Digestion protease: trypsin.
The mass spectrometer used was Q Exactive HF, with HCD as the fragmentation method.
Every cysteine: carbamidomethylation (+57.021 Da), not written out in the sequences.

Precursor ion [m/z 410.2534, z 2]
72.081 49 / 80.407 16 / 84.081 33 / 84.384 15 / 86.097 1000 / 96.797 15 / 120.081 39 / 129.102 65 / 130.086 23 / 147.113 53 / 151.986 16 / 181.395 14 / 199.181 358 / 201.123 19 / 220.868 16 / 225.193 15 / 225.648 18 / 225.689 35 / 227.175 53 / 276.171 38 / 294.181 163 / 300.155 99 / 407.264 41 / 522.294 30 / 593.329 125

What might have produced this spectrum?
LIADIFK
Est. probability: 99%

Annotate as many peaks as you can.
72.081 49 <?> / 80.407 16 <?> / 84.081 33 <imm. K-NH3> / 84.384 15 <?> / 86.097 1000 <imm. L/I> / 96.797 15 <?> / 120.081 39 <imm. F> / 129.102 65 <y1-H2O> / 130.086 23 <y1-NH3> / 147.113 53 <y1> / 151.986 16 <?> / 181.395 14 <?> / 199.181 358 <a2> / 201.123 19 <?> / 220.868 16 <?> / 225.193 15 <?> / 225.648 18 <?> / 225.689 35 <?> / 227.175 53 <b2> / 276.171 38 <y2-H2O> / 294.181 163 <y2> / 300.155 99 <int(IAD)> / 407.264 41 <y3> / 522.294 30 <y4> / 593.329 125 <y5>

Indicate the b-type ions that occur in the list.
b2.

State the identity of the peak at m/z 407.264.
The ion observed at m/z 407.264 is y3. It represents the last 3 residues (IFK), charge 1+.

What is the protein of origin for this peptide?
Methylmalonyl-CoA mutase family protein (OGH68_35450, A0ABY6IGU5), residues 187 to 193; number of other genes with the same peptide: 1.